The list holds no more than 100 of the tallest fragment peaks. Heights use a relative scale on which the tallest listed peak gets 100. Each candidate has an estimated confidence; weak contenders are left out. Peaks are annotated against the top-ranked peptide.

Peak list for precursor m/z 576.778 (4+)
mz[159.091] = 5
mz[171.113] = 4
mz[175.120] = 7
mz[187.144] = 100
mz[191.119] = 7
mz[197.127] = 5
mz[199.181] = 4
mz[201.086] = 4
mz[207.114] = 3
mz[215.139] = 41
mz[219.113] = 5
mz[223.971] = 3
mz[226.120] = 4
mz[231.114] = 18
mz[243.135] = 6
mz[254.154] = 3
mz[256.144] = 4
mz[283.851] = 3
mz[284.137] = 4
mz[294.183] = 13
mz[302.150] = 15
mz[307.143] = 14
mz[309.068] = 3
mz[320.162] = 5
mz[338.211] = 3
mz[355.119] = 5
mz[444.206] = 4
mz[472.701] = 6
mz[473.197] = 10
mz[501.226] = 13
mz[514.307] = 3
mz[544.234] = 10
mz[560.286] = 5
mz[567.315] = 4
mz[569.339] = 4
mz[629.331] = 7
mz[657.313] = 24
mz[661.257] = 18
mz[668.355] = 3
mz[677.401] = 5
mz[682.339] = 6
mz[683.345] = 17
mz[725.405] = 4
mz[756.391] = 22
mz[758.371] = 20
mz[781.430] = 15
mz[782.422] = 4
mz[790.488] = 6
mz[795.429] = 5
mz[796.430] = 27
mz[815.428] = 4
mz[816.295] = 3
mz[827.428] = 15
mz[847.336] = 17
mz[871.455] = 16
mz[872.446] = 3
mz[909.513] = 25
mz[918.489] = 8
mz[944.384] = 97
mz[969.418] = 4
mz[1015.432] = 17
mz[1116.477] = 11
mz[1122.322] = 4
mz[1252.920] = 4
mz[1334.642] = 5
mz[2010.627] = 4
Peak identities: 159.091 is Imm-W | 171.113 is int IG | 187.144 is a2 | 191.119 is int AF-CO | 197.127 is b2-H2O | 215.139 is b2 | 219.113 is int AF | 254.154 is b3-H2O | 302.150 is int AFT-H2O | 307.143 is y2 | 320.162 is int AFT | 355.119 is int C[+57.0215]GH | 444.206 is b5 | 472.701 is y7++ | 501.226 is y4 | 661.257 is y5 | 758.371 is b8 | 847.336 is y6 | 871.455 is b9 | 944.384 is y7 | 1015.432 is y8 | 1116.477 is y9
Match: TIGGDKDALVAFTAPWC[+57.0215]GHC[+57.0215]K, confident
Modifications: carbamidomethylation on C17 and carbamidomethylation on C20 | Theoretical neutral mass: 2303.0827 Da | Explained intensity: 56% | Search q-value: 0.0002 | Order not fixed by the main ion series: T1-I2, G3-D5, K6-A8, V10-F12, G18-H19, C20-K21

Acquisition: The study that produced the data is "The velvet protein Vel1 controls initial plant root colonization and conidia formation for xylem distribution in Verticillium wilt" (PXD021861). This sample is of Verticillium dahliae JR2 origin. Conditions of this sample: strain: JR2; material: mycelium; medium: potato dextrose medium; time: 72 h growth; extract: GFP-Trap affinity pull-down. Proteins were subjected to digestion with trypsin. The mass spectrometer used for acquisition was Q Exactive HF. Multiply charged fragments may be listed at their singly charged m/z, since the data were charge-deconvoluted.